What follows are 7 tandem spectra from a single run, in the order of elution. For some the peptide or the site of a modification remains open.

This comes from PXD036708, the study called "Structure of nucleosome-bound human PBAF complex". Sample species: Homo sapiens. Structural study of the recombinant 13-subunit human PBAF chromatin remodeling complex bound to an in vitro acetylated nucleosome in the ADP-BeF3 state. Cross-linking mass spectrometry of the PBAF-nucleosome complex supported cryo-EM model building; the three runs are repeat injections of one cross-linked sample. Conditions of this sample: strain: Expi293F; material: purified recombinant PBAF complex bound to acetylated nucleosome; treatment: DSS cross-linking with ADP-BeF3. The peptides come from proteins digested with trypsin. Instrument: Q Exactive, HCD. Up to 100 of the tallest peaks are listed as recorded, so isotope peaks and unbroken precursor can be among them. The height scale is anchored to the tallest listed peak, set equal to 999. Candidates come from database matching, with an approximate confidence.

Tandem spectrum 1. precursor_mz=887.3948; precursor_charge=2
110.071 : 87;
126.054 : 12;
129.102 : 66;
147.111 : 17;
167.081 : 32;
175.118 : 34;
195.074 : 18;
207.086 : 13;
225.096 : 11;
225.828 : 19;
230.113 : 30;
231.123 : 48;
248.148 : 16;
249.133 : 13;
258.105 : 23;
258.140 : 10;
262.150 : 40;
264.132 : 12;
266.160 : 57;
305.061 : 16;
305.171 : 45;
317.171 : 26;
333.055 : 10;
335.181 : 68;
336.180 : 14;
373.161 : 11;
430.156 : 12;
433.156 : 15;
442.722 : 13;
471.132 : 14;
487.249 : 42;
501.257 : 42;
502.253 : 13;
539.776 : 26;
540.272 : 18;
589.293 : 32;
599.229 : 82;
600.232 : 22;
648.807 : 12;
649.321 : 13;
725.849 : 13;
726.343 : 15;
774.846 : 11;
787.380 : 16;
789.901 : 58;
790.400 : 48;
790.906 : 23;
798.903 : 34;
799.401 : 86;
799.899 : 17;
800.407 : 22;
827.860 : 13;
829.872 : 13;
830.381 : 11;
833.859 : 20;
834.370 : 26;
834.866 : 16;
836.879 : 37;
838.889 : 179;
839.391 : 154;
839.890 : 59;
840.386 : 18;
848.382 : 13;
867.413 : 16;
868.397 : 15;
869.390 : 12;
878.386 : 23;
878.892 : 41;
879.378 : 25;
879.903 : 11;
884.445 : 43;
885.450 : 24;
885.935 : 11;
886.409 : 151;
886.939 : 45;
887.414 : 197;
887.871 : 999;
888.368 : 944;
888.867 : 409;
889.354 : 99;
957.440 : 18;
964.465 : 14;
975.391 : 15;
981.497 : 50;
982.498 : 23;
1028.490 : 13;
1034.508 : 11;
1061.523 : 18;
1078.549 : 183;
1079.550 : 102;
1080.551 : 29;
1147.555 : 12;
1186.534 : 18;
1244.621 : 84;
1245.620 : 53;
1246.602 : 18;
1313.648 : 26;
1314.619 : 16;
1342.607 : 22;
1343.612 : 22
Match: [Carbamidomethyl]-AEGDSAGTAGTPGGTPAGDK
Confidence: 35%
Alternatives: other (65%)
What each peak is: 129.102 y1-H2O+, 487.249 y5+, 878.892 p-H2O++ 13C, 230.113 a2+, 878.386 p-H2O++, 258.105 b2+, 147.111 y1+, 975.391 b11+, 1028.490 y12+, 430.156 b4+

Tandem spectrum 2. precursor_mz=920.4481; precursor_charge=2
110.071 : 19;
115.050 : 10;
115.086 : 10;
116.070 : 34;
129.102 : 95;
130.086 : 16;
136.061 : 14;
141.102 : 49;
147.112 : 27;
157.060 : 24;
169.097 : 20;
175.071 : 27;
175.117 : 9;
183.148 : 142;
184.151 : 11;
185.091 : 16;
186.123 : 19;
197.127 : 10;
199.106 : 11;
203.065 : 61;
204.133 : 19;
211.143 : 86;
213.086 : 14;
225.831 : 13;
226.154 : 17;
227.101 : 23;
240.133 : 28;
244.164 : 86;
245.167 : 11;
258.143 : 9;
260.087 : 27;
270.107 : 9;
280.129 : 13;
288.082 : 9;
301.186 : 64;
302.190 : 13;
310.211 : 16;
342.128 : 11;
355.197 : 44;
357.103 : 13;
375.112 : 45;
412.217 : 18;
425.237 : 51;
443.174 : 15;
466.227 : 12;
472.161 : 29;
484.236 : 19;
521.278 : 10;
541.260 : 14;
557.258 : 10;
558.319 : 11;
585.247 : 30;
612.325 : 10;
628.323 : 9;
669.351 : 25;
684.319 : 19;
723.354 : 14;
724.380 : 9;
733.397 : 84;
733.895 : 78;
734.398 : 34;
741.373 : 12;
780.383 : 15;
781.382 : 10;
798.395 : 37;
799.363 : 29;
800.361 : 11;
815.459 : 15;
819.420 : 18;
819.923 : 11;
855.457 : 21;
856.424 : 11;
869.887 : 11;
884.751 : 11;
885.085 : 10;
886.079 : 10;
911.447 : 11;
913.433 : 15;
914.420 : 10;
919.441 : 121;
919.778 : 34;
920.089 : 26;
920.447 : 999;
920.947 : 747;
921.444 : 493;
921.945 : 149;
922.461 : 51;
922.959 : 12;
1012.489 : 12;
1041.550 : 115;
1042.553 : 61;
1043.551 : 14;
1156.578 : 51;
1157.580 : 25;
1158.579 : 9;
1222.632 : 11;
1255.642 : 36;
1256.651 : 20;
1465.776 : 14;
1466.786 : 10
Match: SDGDPIVDPEKEK[Carbamidomethyl]EPK
Confidence: 50%
Alternatives: SDGDPIVDPEKEKE[Carbamidomethyl]PK (20%); other (30%)
Same sequence; the site is what is uncertain.
What each peak is under the best match: 920.447 p++, 920.947 p++ 13C, 921.444 p++ 13C2, 921.945 p++ 13C3, 1041.550 y8+, 129.102 y1-H2O+, 244.164 y2+, 733.397 y12++, 733.895 y12++ 13C, 1042.553 y8+ 13C, 203.065 b2+, 425.237 DPIV internal, 1156.578 y9+, 375.112 b4+, 355.197 y3-H2O+, 798.395 PEKEK[Carbamidomethyl]E internal, 1255.642 y10+, 734.398 y12++ 13C2, 585.247 b6+, 472.161 b5+, 260.087 b3+, 175.071 a2+, 147.112 y1+, 1157.580 y9+ 13C, 669.351 y5-H2O+, 1256.651 y10+ 13C, 684.319 b7+, 484.236 PEKE internal, 819.420 y14++, 412.217 K[Carbamidomethyl]EP internal, 226.154 y2-H2O+, 130.086 y1-NH3+, 310.211 PIV internal, 815.459 y6+, 1465.776 y12+, 1043.551 y8+ 13C2, 541.260 EK[Carbamidomethyl]EP internal, 357.103 b4-H2O+, 819.923 y14++ 13C, 911.447 p-H2O++, 245.167 y2+ 13C, 342.128 DPE internal, 558.319 y4+, 521.278 y8++, 1466.786 y12+ 13C, 270.107 GDP internal, 628.323 y10++, 288.082 DGD internal, 1158.579 y9+ 13C2, 724.380 y12-H2O++

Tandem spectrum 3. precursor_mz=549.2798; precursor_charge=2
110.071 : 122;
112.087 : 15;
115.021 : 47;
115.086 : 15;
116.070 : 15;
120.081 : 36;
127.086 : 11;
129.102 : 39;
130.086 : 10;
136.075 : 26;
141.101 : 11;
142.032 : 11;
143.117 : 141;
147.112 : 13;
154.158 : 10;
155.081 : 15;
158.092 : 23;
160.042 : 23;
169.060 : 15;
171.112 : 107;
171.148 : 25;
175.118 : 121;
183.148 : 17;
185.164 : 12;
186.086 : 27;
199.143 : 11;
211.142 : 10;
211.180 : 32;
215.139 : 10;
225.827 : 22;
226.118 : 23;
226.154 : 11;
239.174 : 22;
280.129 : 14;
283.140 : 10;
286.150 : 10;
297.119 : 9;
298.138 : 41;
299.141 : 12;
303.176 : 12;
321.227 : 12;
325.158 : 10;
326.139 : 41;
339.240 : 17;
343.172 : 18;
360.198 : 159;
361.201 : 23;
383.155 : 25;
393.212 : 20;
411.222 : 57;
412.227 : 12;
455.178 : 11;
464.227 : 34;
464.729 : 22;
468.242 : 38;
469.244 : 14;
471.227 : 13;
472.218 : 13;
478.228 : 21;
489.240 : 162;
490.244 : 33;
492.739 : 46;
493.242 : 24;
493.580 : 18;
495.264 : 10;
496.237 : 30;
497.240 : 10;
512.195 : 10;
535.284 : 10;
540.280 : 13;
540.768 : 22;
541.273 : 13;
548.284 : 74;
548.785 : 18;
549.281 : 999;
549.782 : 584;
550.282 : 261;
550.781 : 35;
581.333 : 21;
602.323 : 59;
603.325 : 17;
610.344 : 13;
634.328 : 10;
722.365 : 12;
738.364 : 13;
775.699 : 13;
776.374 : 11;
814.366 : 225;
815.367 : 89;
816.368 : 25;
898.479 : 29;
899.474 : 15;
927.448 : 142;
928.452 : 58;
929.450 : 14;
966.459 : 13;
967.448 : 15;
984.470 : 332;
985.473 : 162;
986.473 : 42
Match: LGIN[Ammonia-loss]DIEGQR
Confidence: 75%
Alternatives: other (25%)
What each peak is: 549.281 p++, 549.782 p++ 13C, 984.470 y9+, 550.282 p++ 13C2, 814.366 y7+, 489.240 y4+, 985.473 y9+ 13C, 360.198 y3+, 927.448 y8+, 143.117 a2+, 175.118 y1+, 171.112 b2+, 815.367 y7+ 13C, 602.323 y5+, 928.452 y8+ 13C, 492.739 y9++, 986.473 y9+ 13C2, 468.242 a5+, 550.781 p++ 13C3, 464.227 y8++, 490.244 y4+ 13C, 496.237 b5+, 186.086 GQ internal, 816.368 y7+ 13C2, 383.155 GIN[Ammonia-loss]D internal, 493.242 y9++ 13C, 361.201 y3+ 13C, 158.092 y1-NH3+, 540.768 p-NH3++, 464.729 y8++ 13C, 478.228 b5-H2O+, 343.172 y3-NH3+, 603.325 y5+ 13C, 112.087 Imm-R-NH3, 967.448 y9-NH3+, 929.450 y8+ 13C2, 469.244 a5+ 13C, 966.459 y9-H2O+, 738.364 b7+, 540.280 p-H2O++, 472.218 y4-NH3+, 541.273 p-NH3++ 13C, 471.227 y4-H2O+, 303.176 y2+, 455.178 N[Ammonia-loss]DIE internal, 286.150 y2-NH3+, 497.240 b5+ 13C

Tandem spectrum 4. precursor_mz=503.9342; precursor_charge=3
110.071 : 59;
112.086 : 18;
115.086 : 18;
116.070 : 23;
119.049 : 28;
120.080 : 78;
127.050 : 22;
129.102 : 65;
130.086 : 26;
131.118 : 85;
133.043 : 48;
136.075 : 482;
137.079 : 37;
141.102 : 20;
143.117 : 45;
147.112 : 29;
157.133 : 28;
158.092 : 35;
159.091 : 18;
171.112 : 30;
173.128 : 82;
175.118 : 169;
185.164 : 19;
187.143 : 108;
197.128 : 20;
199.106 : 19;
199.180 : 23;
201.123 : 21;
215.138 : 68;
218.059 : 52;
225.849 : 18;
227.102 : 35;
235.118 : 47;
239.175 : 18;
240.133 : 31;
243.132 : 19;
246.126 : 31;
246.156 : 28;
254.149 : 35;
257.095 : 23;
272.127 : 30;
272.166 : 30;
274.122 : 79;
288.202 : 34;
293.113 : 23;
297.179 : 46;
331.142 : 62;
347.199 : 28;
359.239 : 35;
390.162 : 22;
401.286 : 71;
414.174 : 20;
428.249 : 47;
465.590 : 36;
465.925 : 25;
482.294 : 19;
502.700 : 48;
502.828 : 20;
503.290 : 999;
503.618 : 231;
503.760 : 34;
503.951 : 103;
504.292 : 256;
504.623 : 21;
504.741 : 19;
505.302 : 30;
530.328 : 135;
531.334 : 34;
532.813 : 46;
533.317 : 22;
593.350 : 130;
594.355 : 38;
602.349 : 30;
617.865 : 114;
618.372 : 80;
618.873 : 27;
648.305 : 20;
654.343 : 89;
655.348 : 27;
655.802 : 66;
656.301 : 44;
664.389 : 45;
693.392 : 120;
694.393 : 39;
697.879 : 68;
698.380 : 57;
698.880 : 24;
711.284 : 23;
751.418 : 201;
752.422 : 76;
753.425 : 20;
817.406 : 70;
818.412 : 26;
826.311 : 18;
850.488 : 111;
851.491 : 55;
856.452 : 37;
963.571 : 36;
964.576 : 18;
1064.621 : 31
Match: KE[Carbamidomethyl]LPEYYELIR
Confidence: 50%
Alternatives: K[Carbamidomethyl]ELPEYYELIR (20%); [Carbamidomethyl]-KELPEYYELIR (10%); other (20%)
Same sequence; the site is what is uncertain.
What each peak is under the best match: 136.075 Imm-Y, 175.118 y1+, 530.328 y4+, 693.392 y5+, 654.343 b5+, 401.286 y3+, 817.406 b6+, 428.249 b3+, 694.393 y5+ 13C, 137.079 Imm-Y 13C, 856.452 y6+, 254.149 b4-H2O++, 158.092 y1-NH3+, 531.334 y4+ 13C, 288.202 y2+, 347.199 y5++, 655.348 b5+ 13C, 818.412 b6+ 13C, 390.162 PEY internal, 112.086 Imm-R-NH3

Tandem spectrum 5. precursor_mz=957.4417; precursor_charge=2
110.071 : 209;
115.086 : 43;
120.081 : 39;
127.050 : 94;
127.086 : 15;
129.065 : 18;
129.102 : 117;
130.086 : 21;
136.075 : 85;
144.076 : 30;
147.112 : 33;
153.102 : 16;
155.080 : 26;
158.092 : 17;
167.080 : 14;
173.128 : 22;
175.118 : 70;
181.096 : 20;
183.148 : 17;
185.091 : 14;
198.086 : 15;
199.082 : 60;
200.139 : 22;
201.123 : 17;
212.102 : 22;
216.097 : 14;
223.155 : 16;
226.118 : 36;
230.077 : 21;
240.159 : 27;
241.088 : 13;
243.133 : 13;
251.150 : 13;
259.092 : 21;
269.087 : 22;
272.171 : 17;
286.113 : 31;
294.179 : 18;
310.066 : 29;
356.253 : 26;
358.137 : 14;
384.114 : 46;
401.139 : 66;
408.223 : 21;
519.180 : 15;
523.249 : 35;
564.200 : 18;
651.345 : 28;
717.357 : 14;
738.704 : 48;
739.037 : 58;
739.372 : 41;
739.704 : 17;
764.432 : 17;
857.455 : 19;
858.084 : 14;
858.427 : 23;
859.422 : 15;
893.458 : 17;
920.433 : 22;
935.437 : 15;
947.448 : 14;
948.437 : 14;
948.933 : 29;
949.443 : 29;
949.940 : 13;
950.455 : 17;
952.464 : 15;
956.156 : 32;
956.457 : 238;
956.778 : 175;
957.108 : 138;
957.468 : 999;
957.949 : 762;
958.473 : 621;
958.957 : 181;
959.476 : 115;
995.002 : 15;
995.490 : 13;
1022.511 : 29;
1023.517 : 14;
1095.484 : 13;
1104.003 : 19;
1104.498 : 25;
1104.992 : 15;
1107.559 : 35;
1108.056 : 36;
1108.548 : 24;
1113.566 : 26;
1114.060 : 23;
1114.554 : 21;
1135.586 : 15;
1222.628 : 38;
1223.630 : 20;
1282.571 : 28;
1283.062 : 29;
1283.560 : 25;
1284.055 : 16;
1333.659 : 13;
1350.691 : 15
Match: [Carbamidomethyl]-NNDYQSIEELKDNFK
Confidence: 70%
Alternatives: other (30%)
What each peak is: 129.102 y1-H2O+, 136.075 Imm-Y, 401.139 b3+, 384.114 b3-NH3+, 120.081 Imm-F, 1222.628 y10+, 523.249 y4+, 147.112 y1+, 286.113 b2+, 144.076 a1+, 949.443 p-NH3++ 13C, 948.933 p-NH3++, 1022.511 y8+, 651.345 y5+, 269.087 b2-NH3+, 408.223 y3+, 130.086 y1-NH3+, 1223.630 y10+ 13C, 564.200 b4+, 294.179 y2+, 764.432 y6+, 893.458 y7+, 1135.586 y9+, 1350.691 y11+, 1023.517 y8+ 13C, 948.437 p-H2O++, 949.940 p-NH3++ 13C2, 1333.659 y11-NH3+

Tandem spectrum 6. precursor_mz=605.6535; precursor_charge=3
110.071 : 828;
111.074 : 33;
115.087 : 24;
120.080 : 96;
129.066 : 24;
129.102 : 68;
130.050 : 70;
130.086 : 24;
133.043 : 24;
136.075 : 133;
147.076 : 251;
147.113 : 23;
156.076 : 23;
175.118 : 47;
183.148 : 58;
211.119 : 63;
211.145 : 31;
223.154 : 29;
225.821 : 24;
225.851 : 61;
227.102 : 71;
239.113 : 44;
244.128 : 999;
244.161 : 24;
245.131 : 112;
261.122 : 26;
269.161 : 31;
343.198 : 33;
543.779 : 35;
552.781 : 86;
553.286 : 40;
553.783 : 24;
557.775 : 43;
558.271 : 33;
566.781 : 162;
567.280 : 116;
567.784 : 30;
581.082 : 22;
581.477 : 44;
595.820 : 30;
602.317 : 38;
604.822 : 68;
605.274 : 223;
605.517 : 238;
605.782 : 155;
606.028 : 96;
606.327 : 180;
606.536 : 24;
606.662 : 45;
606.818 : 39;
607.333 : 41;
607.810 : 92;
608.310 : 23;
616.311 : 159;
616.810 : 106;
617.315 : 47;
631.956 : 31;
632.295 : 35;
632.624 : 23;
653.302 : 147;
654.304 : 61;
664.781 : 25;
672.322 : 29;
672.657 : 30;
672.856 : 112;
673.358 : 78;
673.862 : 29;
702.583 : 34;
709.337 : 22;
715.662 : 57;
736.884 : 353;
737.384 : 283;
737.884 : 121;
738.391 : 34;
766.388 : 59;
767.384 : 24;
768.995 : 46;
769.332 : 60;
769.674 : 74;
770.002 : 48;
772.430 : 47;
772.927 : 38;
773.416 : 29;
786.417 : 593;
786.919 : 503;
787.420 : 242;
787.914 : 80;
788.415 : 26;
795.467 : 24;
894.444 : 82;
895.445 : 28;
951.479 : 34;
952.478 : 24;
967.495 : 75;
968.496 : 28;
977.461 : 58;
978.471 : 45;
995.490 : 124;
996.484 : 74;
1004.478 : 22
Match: RAYFDLQTHVIQVPQ
Confidence: 99%
Alternatives: none
What each peak is: 244.128 y2+, 110.071 Imm-H, 786.417 b13++, 786.919 b13++ 13C, 736.884 b12++, 737.384 b12++ 13C, 147.076 y1+, 787.420 b13++ 13C2, 566.781 b9++, 616.311 b10++, 653.302 b5+, 136.075 Imm-Y, 995.490 b8+, 737.884 b12++ 13C2, 567.280 b9++ 13C, 245.131 y2+ 13C, 672.856 b11++, 616.810 b10++ 13C, 120.080 Imm-F, 894.444 b7+, 673.358 b11++ 13C, 967.495 a8+, 227.102 y2-NH3+, 130.050 y1-NH3+, 211.119 b2-NH3+, 654.304 b5+ 13C, 766.388 b6+, 617.315 b10++ 13C2, 239.113 TH internal, 557.775 b9-H2O++, 738.391 a6+, 111.074 Imm-H 13C, 343.198 y3+, 558.271 b9-H2O++ 13C, 567.784 b9++ 13C2, 673.862 b11++ 13C2, 895.445 b7+ 13C, 968.496 a8+ 13C, 129.066 y1-H2O+, 767.384 b6+ 13C

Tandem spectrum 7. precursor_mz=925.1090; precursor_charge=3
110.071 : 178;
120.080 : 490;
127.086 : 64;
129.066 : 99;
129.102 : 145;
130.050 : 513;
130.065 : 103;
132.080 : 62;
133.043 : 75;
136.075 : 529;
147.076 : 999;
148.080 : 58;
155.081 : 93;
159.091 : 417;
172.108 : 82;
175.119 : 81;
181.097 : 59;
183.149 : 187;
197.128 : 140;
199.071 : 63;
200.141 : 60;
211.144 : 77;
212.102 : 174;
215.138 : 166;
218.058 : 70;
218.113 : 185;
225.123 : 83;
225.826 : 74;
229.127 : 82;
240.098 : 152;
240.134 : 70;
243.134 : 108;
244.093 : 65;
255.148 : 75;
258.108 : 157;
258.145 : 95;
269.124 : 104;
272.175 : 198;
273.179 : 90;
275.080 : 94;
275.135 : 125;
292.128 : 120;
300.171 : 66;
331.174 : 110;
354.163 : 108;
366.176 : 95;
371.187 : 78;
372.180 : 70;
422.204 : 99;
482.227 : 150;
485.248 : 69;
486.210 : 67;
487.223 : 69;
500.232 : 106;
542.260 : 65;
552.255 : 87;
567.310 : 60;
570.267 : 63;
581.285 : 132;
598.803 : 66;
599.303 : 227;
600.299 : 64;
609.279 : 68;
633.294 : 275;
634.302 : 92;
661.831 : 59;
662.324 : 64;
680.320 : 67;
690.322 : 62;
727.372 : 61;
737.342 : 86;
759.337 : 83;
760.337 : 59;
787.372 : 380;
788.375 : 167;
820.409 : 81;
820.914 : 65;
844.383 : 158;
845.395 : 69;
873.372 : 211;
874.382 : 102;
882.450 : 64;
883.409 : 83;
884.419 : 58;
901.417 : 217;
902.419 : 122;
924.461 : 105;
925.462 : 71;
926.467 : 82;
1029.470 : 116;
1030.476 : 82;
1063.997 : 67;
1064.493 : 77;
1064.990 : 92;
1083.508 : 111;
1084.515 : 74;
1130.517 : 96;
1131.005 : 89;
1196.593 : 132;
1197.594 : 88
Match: ELEQVC[Carbamidomethyl]NPIISGLYQGAGGPGPGGFGAQ
Confidence: 99%
Alternatives: none
What each peak is: 147.076 y1+, 136.075 Imm-Y, 130.050 y1-NH3+, 120.080 Imm-F, 787.372 y9+, 633.294 y7+, 599.303 b5+, 901.417 y11+, 873.372 b7+, 183.149 PI-CO internal, 218.113 y2+, 212.102 NP internal, 788.375 y9+ 13C, 215.138 a2+, 844.383 y10+, 258.108 y3-NH3+, 482.227 b4-H2O+, 1196.593 b10+, 581.285 b5-H2O+, 275.135 y3+, 902.419 y11+ 13C, 292.128 YQ internal, 1029.470 y13+, 1083.508 b9+, 354.163 b3-H2O+, 243.134 b2+, 500.232 b4+, 269.124 GGPG internal, 874.382 b7+ 13C, 129.066 y1-H2O+, 422.204 y4+, 258.145 ISG internal, 366.176 PGPGG internal, 275.080 C[Carbamidomethyl]N internal, 155.081 GP internal, 634.302 y7+ 13C, 1197.594 b10+ 13C, 759.337 b6+, 225.123 b2-H2O+, 1030.476 y13+ 13C, 211.144 PI internal, 133.043 Imm-C(cam), 1084.515 b9+ 13C, 372.180 b3+, 240.134 ISG-H2O internal, 127.086 GP-CO internal, 690.322 y8+, 760.337 b6+ 13C, 148.080 y1+ 13C